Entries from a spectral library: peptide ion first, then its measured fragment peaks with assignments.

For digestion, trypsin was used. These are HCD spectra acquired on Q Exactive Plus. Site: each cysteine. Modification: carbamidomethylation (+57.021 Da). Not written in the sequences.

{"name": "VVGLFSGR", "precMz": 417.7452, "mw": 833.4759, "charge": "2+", "mz": [58.706,70.066,72.078,72.081,72.085,86.097,87.292,92.858,92.865,120.081,131.123,136.812,143.118,158.092,169.242,171.149,175.119,199.144,215.114,216.745,250.787,256.164,302.146,306.965,319.171,327.643,466.241,579.329,636.347,735.411], "abundance": [1,3,2,100,3,9,1,6,2,8,1,1,2,2,1,49,2,11,1,1,2,2,5,1,2,1,6,2,28,2], "ann": ["","","","V immonium","","L/I immonium","","","","F immonium","","","","y1-NH3","","a2","y1","b2","y2-NH3","","","b3","y3-NH3","","y3","","y4","y5","y6","y7"]}
Confidence: firm, 99%